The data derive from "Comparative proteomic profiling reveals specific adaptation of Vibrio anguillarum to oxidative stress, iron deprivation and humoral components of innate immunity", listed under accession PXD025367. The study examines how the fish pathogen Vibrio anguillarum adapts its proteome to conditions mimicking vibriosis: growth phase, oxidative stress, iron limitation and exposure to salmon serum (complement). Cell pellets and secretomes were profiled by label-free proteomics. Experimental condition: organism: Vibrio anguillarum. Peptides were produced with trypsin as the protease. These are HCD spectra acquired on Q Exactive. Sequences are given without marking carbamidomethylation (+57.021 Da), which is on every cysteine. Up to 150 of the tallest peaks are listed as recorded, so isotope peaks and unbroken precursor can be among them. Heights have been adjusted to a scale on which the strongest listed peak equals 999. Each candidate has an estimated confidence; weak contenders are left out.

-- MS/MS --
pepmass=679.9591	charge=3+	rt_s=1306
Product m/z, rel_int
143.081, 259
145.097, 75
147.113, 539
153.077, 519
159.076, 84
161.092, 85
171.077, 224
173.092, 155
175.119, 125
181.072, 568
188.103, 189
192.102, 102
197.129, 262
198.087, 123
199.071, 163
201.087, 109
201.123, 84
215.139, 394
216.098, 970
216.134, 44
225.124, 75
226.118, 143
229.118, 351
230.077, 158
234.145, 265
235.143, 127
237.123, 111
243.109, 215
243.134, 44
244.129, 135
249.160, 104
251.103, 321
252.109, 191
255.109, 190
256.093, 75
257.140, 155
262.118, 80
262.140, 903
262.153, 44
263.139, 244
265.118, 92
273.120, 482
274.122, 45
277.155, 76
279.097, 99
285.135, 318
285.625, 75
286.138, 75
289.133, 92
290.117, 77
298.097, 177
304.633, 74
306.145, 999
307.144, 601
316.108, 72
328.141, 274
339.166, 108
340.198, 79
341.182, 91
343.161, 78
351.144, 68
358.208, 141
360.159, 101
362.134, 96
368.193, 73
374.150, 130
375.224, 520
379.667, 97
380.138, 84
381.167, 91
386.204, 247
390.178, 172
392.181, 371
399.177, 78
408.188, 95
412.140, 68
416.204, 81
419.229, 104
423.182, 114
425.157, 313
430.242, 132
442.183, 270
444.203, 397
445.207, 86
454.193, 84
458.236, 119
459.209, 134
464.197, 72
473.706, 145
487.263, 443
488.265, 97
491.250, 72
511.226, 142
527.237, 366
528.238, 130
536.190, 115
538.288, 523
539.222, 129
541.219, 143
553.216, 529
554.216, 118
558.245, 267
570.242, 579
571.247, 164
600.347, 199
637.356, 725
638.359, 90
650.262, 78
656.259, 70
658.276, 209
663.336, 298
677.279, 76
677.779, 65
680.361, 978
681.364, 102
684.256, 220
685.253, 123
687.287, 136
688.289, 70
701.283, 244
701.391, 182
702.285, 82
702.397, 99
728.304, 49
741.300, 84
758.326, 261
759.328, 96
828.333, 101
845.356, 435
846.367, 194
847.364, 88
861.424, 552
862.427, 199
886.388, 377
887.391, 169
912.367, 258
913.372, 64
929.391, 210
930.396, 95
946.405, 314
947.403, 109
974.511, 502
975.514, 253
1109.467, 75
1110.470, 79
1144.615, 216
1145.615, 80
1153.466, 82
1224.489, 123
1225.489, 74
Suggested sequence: [+43.0058]-HFNQMLDYTSAENHCK
Chance of being right: 90%
PTMs: carbamylation on the N-terminus
Calculated mass: 2036.8469 Da
Error: +4.2 ppm
Bonds covered: 15 of 15
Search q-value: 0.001
Neutral mass: 2036.855 Da
Order not shown by the fragments: none
Explained peaks: 147.113: y1 | 307.144: y2 | 444.203: y3 | 558.245: y4 | 687.287: y5 | 758.326: y6 | 379.667: y6²⁺ | 845.356: y7 | 423.182: y7²⁺ | 946.405: y8 | 473.706: y8²⁺ | 1109.467: y9 | 1224.489: y10 | 181.072: b1 | 328.141: b2 | 442.183: b3 | 570.242: b4 | 285.625: b4²⁺ | 701.283: b5 | 351.144: b5²⁺ | 929.391: b7 | 289.133: y2-H2O | 290.117: y2-NH3 | 541.219: y4-NH3 | 741.300: y6-NH3 | 828.333: y7-NH3 | 425.157: b3-NH3 | 553.216: b4-NH3 | 684.256: b5-NH3 | 399.177: b6-NH3²⁺ | 912.367: b7-NH3 | 153.077: a1 | 360.159: internal MLD | 374.150: internal NQM | 390.178: internal FNQ | 392.181: internal LDY | 412.140: internal NHC | 445.207: y3 13C | 554.216: b4-NH3 13C | 571.247: b4 13C | 685.253: b5-NH3 13C | 688.289: y5 13C | 702.285: b5 13C | 759.328: y6 13C | 846.367: y7 13C | 847.364: y7 13C2 | 913.372: b7-NH3 13C | 930.396: b7 13C | 947.403: y8 13C | 1110.470: y9 13C | 1225.489: y10 13C